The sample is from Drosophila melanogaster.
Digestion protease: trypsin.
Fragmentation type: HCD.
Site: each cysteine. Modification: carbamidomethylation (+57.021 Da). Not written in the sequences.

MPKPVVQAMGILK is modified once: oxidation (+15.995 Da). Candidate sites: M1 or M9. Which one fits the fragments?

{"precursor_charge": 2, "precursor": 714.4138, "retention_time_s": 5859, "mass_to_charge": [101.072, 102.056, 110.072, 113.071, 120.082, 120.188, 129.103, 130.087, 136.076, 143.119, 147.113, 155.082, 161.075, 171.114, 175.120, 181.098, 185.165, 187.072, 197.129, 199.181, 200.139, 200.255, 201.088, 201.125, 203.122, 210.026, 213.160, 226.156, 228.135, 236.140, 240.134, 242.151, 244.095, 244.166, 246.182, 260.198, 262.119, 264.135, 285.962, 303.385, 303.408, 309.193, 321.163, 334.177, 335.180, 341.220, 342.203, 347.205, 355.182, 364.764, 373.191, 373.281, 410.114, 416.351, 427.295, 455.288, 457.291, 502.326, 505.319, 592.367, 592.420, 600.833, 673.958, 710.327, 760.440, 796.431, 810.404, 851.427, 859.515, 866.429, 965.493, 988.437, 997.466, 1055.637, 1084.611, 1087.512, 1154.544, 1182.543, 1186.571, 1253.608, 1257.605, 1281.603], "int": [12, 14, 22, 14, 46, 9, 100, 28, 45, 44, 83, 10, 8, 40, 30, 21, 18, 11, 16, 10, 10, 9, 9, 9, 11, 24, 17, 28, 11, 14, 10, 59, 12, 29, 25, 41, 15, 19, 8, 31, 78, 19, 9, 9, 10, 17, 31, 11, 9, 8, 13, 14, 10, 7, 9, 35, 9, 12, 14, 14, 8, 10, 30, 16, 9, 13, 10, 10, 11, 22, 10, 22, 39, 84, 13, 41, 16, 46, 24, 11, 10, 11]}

What is seen for b3 at 373.191, y11²⁺ at 592.367 and y10 at 1055.637 fits M1 and does not fit M9. So it is M1: M[+15.9949]PKPVVQAMGILK.

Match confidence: 99%
Peak identities:
m/z 129.103: y1-H2O
m/z 1055.637: y10
m/z 147.113: y1
m/z 260.198: y2
m/z 130.087: y1-NH3
m/z 181.098: b2-CH4SO
m/z 309.193: b3-CH4SO
m/z 373.281: y3
m/z 592.367: y11²⁺
m/z 505.319: b5-CH4SO
m/z 373.191: b3
m/z 101.072: Q immonium
m/z 859.515: y8
m/z 355.182: b3-H2O
m/z 760.440: y7